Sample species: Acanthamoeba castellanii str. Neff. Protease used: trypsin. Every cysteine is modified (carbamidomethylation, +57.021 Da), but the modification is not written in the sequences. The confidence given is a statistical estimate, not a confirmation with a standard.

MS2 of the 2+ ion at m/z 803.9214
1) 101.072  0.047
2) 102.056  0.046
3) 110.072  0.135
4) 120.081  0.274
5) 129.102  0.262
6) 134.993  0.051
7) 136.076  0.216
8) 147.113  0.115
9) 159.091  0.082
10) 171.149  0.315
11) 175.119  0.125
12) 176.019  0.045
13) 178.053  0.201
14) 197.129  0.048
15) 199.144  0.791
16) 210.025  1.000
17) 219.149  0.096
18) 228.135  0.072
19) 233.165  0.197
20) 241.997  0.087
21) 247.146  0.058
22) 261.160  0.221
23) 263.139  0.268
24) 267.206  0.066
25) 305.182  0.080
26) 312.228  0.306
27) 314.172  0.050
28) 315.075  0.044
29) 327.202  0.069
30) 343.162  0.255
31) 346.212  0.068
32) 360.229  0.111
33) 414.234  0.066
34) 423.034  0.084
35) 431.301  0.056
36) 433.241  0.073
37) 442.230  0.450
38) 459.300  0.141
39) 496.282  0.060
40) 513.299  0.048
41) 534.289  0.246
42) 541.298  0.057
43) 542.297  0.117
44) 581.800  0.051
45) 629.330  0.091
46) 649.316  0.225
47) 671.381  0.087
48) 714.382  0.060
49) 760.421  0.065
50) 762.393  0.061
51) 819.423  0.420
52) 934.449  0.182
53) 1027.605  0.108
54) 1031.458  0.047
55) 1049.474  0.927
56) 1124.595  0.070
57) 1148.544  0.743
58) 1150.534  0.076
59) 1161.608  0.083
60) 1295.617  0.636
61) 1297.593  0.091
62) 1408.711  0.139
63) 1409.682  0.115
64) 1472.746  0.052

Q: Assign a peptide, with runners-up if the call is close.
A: VVIFVDDGIDTGASAK, 99%

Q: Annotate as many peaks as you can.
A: 120.081 = imm F | 129.102 = y1-H2O | 147.113 = y1 | 171.149 = a2 | 199.144 = b2 | 219.149 = internal-FV-CO | 233.165 = internal-IF-CO | 247.146 = internal-FV | 261.160 = internal-IF | 305.182 = y3 | 312.228 = b3 | 360.229 = internal-VIF | 431.301 = a4 | 433.241 = y5 | 459.300 = b4 | 534.289 = y6 | 649.316 = y7 | 762.393 = y8 | 819.423 = y9 | 934.449 = y10 | 1031.458 = y11-H2O | 1049.474 = y11 | 1148.544 = y12 | 1295.617 = y13

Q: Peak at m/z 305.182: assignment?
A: m/z 305.182 = y3; the last 3 residues (SAK), charge 1+.

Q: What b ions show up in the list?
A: b2, b3 and b4.

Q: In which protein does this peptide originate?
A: Phosphoribosyltransferase (ACA1_162000, L8GYJ4), residues 73 to 88.

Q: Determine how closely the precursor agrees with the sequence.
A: The calculated m/z is 803.9198, so the error is +2.0 ppm.